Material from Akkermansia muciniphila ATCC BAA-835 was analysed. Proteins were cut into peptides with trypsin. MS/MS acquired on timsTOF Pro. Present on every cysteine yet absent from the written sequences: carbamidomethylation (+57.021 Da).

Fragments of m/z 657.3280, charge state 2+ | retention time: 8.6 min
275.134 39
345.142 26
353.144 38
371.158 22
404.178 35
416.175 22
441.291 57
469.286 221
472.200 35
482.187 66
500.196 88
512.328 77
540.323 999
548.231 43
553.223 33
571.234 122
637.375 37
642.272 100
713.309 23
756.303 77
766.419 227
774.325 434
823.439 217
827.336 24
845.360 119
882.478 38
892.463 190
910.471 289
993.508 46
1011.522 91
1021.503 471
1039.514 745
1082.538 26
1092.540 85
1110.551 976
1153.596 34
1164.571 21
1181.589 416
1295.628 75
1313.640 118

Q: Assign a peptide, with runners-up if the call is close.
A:
  RVNVAPEGSEAAN (prob. 90%)

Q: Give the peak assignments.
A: 275.13 y3 +AAN; 404.18 y4 +E; 548.23 y6 +GS; 774.33 y8 +PE; 845.36 y9 +A; 469.29 b4; 540.32 b5 +A; 637.38 b6 +P; 766.42 b7 +E; 823.44 b8 +G; 910.47 b9 +S; 1039.51 b10 +E; 1110.55 b11 +A; 1181.59 b12 +A; 892.46 b9-18; 1021.50 b10-18; 1092.54 b11-18; 1164.57 b12-17; 441.29 a4; 512.33 a5; 882.48 a9; 1011.52 a10; 1153.60 a12; 1313.64 precursor; 345.14 internal GSEA; 371.16 internal PEGS; 500.20 internal PEGSE; 571.23 internal PEGSEA